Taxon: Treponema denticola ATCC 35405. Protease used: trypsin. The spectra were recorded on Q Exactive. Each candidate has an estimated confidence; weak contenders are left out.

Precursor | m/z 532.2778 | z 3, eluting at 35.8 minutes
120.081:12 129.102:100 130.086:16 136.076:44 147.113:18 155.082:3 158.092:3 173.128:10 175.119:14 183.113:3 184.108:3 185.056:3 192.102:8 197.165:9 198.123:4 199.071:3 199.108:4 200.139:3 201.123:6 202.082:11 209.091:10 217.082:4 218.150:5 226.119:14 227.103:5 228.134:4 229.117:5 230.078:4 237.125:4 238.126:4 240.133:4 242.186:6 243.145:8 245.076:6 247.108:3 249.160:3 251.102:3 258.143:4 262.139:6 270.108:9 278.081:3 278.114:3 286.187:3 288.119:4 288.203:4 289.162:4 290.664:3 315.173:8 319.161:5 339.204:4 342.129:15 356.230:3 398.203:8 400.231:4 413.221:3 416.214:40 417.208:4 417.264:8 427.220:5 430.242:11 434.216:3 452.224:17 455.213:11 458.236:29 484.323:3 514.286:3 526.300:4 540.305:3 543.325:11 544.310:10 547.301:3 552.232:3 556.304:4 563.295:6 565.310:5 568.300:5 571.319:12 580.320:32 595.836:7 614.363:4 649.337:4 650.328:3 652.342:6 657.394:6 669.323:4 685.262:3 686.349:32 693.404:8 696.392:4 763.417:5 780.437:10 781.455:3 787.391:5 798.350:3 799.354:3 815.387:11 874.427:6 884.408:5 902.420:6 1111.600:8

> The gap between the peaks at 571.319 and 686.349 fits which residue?
Delta = 115.030; match: aspartate (D) (residue mass 115.027).

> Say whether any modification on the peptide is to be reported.
Yes. To be listed: methylation on E4.

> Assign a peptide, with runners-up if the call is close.
RTGE[+14.0157]LDESIYNRK
Conf.: 0.90
Runners-up: n/a

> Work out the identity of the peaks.
y1 (147.113) | y4 (580.320) | y4++ (290.664) | y5 (693.404) | y6 (780.437) | b3++ (158.092) | b4 (458.236) | b5 (571.319) | b6 (686.349) | b7 (815.387) | b8 (902.420) | y1-H2O (129.102) | y1-NH3 (130.086) | y2-NH3 (286.187) | y3-NH3 (400.231) | y4-NH3 (563.295) | b6-NH3 (669.323) | b8-H2O (884.408) | a4 (430.242) | a5 (543.325) | a7 (787.391) | a8 (874.427) | int. YNR (434.216) | int. IYNR (547.301) | imm Y (136.076)

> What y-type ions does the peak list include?
y1, y4, y5 and y6.

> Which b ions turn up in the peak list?
b3, b4, b5, b6, b7 and b8.

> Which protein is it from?
Sodium/dicarboxylate symporter family protein (TDE_0130, Q73RF9), residues 440 to 452.

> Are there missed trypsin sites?
Cleavage was missed after R1 and R12, for a total of 2.